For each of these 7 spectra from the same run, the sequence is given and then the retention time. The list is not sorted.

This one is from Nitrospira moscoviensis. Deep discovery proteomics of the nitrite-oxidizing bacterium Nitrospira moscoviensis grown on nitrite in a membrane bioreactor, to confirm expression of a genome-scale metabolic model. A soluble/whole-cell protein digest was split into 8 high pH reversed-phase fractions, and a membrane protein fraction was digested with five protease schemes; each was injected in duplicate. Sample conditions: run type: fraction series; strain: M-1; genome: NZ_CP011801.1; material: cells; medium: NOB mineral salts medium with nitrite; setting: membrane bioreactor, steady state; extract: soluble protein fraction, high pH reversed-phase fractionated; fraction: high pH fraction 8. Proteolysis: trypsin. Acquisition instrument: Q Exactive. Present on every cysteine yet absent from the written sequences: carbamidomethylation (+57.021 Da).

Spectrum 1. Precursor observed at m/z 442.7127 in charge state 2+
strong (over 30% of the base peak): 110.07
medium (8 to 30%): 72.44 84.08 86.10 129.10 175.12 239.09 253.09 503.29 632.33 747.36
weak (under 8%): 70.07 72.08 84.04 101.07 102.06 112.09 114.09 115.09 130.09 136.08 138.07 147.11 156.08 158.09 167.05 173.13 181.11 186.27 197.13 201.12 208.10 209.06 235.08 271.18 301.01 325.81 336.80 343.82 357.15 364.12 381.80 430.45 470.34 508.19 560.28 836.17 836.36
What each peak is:
175.12  y1 +R
503.29  y5
632.33  y6 +E
747.36  y7 +D
253.09  b2 +HD
158.09  y1-NH3
271.18  y2-NH3
235.08  b2-H2O
364.12  b3-H2O
173.13  int SL-CO
201.12  int SL
84.04  E-H2O immonium
86.10  L/I immonium
102.06  E immonium
110.07  H immonium
112.09  R-NH3 immonium
Leading candidate: HDEGASLR
Confidence: near certain, 99%
Retention time: 3.7 min

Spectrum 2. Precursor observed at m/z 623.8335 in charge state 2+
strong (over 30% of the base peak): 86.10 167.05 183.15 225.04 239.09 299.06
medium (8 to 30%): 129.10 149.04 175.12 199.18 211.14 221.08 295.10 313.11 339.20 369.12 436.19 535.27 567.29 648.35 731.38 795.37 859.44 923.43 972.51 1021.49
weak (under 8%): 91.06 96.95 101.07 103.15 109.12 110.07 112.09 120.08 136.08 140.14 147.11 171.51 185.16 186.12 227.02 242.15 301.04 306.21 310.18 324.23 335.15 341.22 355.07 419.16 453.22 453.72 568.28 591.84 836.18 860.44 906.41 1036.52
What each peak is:
175.12  y1 +R
335.15  y2 +C
436.19  y3 +T
535.27  y4 +V
648.35  y5 +I
795.37  y6 +M[+15.9949]
923.43  y7 +Q
1036.52  y8 +I
567.29  y9^2 +P
211.14  b2 +LP
324.23  b3 +I
419.16  y3-NH3
731.38  y6-CH4SO
859.44  y7-CH4SO
906.41  y7-NH3
453.22  y7-H2O^2
306.21  b3-H2O
183.15  a2
591.84  parent-CH4SO^2
339.20  int PIQ
86.10  L/I immonium
101.07  Q immonium
112.09  R-NH3 immonium
453.72  y7-H2O^2 isotope
Leading candidate: LPIQM[+15.9949]IVTCR
Confidence: near certain, 99%
Retention time: 49.9 min

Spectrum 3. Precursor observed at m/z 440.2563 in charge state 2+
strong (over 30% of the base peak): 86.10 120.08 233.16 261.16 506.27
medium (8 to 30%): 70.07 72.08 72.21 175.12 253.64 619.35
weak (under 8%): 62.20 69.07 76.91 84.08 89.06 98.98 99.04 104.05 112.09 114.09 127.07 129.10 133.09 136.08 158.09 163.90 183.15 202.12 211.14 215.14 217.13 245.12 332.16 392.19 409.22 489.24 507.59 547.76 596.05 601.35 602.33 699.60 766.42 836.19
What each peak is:
175.12  y1 +R
409.22  y3 +FS
506.27  y4 +P
253.64  y4^2
619.35  y5 +L
766.42  y6 +F
261.16  b2 +IF
158.09  y1-NH3
245.12  y2-NH3
392.19  y3-NH3
489.24  y4-NH3
601.35  y5-H2O
602.33  y5-NH3
233.16  a2
183.15  int LP-CO
211.14  int LP
332.16  int PFS
70.07  P immonium
86.10  L/I immonium
112.09  R-NH3 immonium
120.08  F immonium
Leading candidate: IFLPFSR
Confidence: near certain, 99%
Retention time: 64.4 min

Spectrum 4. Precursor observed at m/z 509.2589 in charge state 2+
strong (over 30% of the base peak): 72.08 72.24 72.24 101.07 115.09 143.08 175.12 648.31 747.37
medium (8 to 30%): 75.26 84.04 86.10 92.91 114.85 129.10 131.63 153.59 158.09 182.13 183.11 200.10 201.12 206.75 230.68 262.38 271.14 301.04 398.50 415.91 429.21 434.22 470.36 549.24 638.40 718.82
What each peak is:
175.12  y1 +R
434.22  y3 +CV
549.24  y4 +D
648.31  y5 +V
747.37  y6 +V
143.08  b2 +AA
271.14  b3 +Q
158.09  y1-NH3
429.21  y7-H2O^2
115.09  a2
200.10  int AQ
72.08  V immonium
84.04  Q-NH3 immonium
101.07  Q immonium
Leading candidate: AAQVVDCVR
Confidence: near certain, 99%
Retention time: 19.2 min

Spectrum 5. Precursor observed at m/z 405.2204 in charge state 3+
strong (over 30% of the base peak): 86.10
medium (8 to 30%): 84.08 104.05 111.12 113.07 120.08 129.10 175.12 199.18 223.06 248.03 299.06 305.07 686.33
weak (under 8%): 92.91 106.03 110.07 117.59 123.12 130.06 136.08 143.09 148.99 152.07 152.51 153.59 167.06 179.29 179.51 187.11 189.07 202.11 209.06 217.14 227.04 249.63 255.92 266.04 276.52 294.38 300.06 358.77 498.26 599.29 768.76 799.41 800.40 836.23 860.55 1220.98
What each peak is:
175.12  y1 +R
498.26  y3 +HW
249.63  y3^2
599.29  y4 +T
686.33  y5 +S
799.41  y6 +I
199.18  a2
189.07  int GM
86.10  L/I immonium
104.05  M immonium
110.07  H immonium
Leading candidate: LLGMISTHWR
Confidence: near certain, 99%
Retention time: 56.5 min

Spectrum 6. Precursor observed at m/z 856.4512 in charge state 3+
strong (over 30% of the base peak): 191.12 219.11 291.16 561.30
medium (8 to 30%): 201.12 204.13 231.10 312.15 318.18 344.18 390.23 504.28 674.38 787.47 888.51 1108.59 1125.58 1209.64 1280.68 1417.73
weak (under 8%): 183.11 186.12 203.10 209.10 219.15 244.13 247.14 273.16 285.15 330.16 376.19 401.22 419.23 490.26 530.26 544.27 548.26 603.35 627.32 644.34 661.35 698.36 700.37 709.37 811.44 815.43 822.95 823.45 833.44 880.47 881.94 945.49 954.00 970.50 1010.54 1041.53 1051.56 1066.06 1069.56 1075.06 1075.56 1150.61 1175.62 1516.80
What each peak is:
204.13  y2 +GK
291.16  y3 +S
390.23  y4 +V
504.28  y5 +N
561.30  y6 +G
674.38  y7 +I
787.47  y8 +I
888.51  y9 +T
1108.59  y11 +GY
1209.64  y12 +T
1280.68  y13 +A
1417.73  y14 +H
709.37  y14^2
822.95  y16^2 +KV
880.47  y17^2 +D
954.00  y18^2 +F
1010.54  y19^2 +L
1075.06  y20^2 +E
1125.58  y21^2 +T
219.11  b2 +AF
318.18  b3 +V
419.23  b4 +T
548.26  b5 +E
661.35  b6 +L
1150.61  b10
644.34  b11^2 +H
186.12  y2-H2O
273.16  y3-H2O
244.13  y5-NH3^2
544.27  y6-NH3
700.37  y14-H2O^2
945.49  y18-NH3^2
1066.06  y20-H2O^2
401.22  b4-H2O
530.26  b5-H2O
881.94  b16-H2O^2
191.12  a2
183.11  int VT-H2O
201.12  int VT
203.10  int TE-CO
209.10  int HA
219.15  int FV-CO
231.10  int TE
247.14  int FV
285.15  int IGN
312.15  int VTE-H2O
330.16  int VTE
344.18  int TEL
376.19  int LFD
490.26  int FDKV
823.45  y16^2 isotope
1075.56  y20^2 isotope
Leading candidate: AFVTELFDKVHATGYTIIGNVSGK
Confidence: near certain, 99%
Retention time: 95.5 min

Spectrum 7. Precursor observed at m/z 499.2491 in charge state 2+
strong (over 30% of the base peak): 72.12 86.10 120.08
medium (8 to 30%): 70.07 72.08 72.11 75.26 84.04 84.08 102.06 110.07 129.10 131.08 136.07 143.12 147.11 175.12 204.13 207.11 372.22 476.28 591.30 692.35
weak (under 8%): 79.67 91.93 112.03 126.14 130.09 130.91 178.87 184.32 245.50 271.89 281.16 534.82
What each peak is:
175.12  y1 +R
476.28  y4 +LTS
591.30  y5 +D
692.35  y6 +T
131.08  a2
86.10  L/I immonium
120.08  F immonium
Leading candidate: ASFTDLTSR
Confidence: near certain, 99%
Retention time: 39.5 min